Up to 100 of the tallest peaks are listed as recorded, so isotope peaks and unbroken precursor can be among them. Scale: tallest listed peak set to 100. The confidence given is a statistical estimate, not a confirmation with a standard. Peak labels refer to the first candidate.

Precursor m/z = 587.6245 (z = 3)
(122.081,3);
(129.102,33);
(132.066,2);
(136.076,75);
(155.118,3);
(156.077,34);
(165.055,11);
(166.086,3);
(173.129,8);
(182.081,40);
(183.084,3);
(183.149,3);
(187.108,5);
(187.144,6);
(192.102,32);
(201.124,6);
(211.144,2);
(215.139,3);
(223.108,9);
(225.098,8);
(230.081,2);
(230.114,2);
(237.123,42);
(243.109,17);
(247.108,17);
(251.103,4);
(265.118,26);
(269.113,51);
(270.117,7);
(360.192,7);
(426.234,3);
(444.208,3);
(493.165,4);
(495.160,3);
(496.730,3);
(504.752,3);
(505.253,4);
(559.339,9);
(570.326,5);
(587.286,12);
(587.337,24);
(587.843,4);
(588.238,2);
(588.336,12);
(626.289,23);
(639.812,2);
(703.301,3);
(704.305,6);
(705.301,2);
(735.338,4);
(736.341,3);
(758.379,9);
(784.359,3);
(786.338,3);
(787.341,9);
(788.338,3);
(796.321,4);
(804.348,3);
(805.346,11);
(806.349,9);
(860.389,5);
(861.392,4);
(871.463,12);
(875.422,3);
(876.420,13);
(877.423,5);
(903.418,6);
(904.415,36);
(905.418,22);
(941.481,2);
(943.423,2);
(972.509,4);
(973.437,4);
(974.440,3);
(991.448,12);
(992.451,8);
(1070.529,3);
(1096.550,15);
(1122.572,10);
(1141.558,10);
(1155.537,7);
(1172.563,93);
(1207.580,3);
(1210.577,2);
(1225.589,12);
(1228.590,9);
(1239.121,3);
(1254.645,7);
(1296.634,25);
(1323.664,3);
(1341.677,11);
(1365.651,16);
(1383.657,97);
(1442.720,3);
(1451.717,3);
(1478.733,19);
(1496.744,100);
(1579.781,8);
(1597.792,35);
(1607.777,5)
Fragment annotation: {"156.077": "y1", "243.109": "y2", "626.289": "y6", "784.359": "y8", "1096.550": "y11", "1225.589": "y12", "1296.634": "y13", "1383.657": "y14", "1496.744": "y15", "1597.792": "y16", "265.118": "b2", "225.098": "y2-H2O", "1207.580": "y12-H2O", "639.812": "y13-H2O 2+", "1365.651": "y14-H2O", "1478.733": "y15-H2O", "1579.781": "y16-H2O", "247.108": "b2-H2O", "360.192": "b3-H2O", "237.123": "a2", "173.129": "int IS-CO", "187.144": "int TI-CO", "201.124": "int IS", "215.139": "int TI", "230.114": "int TQ", "136.076": "Y immonium"}
Interpretation: YTISAEGVRGTPGTQSH (0.99)
Mods: none; Monoisotopic mass: 1759.8489 Da; Explained intensity: 47%; From protein: DNA repair protein XRCC3 (XRCC3, O43542); Residues: 330-346; Organism: Homo sapiens; Residues the ladder does not order: G7-R9, G10-T11, P12-Q15

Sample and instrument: Species in the dataset: Homo sapiens and Human immunodeficiency virus 1. Experimental condition: strain: CD4.221-C*12:02; material: B lymphoblastoid cells; treatment: HIV-1 NL4-3 PolV472A infection; genotype: virus Pol V472A mutant; time: 3 days post infection; extract: HLA class I peptides (W6/32 immunoprecipitation); fraction: odd fraction pool. Keep in mind that nobody digested this sample with a protease before measuring it. The spectra were recorded on Q Exactive HF.